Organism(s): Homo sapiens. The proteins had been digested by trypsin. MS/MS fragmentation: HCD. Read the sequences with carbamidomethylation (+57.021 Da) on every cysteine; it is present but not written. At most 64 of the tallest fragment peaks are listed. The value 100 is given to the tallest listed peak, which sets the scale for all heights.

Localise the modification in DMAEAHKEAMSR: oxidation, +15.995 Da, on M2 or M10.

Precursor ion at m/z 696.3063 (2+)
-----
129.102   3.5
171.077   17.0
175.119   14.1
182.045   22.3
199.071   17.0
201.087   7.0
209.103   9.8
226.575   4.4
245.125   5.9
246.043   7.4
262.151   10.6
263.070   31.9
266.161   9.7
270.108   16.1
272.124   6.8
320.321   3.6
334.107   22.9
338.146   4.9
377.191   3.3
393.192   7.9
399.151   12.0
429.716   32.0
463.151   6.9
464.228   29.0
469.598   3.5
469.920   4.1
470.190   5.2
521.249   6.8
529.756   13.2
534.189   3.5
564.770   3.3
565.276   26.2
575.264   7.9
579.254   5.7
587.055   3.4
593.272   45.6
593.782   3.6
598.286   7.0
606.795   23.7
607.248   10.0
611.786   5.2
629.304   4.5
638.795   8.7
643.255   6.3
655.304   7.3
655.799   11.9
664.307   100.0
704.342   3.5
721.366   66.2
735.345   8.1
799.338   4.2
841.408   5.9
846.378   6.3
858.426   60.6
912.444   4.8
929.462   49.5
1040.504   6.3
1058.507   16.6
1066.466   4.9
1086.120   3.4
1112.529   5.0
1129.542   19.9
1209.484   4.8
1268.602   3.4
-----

The assignment to M2 agrees with y6 at 721.366, y7 at 858.426 and y8 at 929.462, while the assignment to M10 does not. M2 is the site: DM[+15.9949]AEAHKEAMSR.

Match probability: 99%
Ion assignments: 175.119 [y1 +R], 262.151 [y2 +S], 393.192 [y3 +M], 464.228 [y4 +A], 593.272 [y5 +E], 721.366 [y6 +K], 858.426 [y7 +H], 429.716 [y7++], 929.462 [y8 +A], 1058.507 [y9 +E], 529.756 [y9++], 1129.542 [y10 +A], 565.276 [y10++], 638.795 [y11++ +M[+15.9949]], 263.070 [b2 +DM[+15.9949]], 334.107 [b3 +A], 463.151 [b4 +E], 534.189 [b5 +A], 799.338 [b7 +HK], 245.125 [y2-NH3], 575.264 [y5-H2O], 704.342 [y6-NH3], 912.444 [y8-NH3], 1040.504 [y9-H2O], 606.795 [y11-CH4SO++], 199.071 [b2-CH4SO], 270.108 [b3-CH4SO], 399.151 [b4-CH4SO], 470.190 [b5-CH4SO], 607.248 [b6-CH4SO], 735.345 [b7-CH4SO], 1066.466 [b10-CH4SO], 664.307 [precursor-CH4SO++], 201.087 [internal AE], 209.103 [internal AH], 266.161 [internal HK], 272.124 [internal AEA], 338.146 [internal EAH]